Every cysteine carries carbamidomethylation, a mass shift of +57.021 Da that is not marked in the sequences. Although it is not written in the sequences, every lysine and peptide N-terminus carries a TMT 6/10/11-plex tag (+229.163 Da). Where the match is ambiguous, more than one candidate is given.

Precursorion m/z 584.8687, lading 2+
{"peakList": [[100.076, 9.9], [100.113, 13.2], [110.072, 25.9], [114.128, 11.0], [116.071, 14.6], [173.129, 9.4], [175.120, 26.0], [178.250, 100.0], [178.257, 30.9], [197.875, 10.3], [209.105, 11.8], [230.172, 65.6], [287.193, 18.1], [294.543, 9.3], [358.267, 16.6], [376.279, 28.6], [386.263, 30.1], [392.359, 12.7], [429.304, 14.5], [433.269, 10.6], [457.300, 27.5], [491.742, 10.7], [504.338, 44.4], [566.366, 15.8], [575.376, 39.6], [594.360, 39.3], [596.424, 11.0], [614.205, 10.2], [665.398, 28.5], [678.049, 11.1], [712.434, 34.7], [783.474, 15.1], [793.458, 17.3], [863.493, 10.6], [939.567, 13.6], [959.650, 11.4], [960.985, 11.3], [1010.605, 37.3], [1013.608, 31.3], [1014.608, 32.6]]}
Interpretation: GVAHAGAK
Confidence in the match: 99%
Mods: only the fixed ones
Elemental formula: C46[13C]8H91N13[15N]2O13
Backbone bonds with an ion: 6 of 7
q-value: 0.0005
From protein: Probable septum site-determining protein MinC (minC, B8FUT2)
Protein positions: 158-165
Protein's organism: Desulfitobacterium hafniense
Precursor neutral mass: 1167.723 Da
Residues whose order the peaks leave open: G6-A7
What each peak is:
- y1, 376.279
- y3, 504.338
- y4, 575.376
- y5, 712.434
- y6, 783.474
- b1, 287.193
- b2, 386.263
- b3, 457.300
- b4, 594.360
- b5, 665.398
- b7, 793.458
- a2, 358.267
- a3, 429.304
- a4, 566.366
- int AH, 209.105
- immonium H, 110.072
- tag ion, 230.172

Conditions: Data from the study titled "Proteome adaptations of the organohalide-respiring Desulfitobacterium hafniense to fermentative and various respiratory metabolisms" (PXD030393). Species of origin: Desulfitobacterium hafniense DCB-2. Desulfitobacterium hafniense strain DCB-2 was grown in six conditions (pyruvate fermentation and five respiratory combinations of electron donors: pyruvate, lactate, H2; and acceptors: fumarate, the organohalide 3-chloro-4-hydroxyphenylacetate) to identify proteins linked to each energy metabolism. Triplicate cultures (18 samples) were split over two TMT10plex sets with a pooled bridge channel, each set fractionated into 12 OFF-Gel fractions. Sample conditions: strain: DCB-2; material: cells; extract: OFF-Gel peptide fraction; fraction: 12. The proteins underwent trypsin digestion. Acquired on Orbitrap Fusion Lumos with HCD.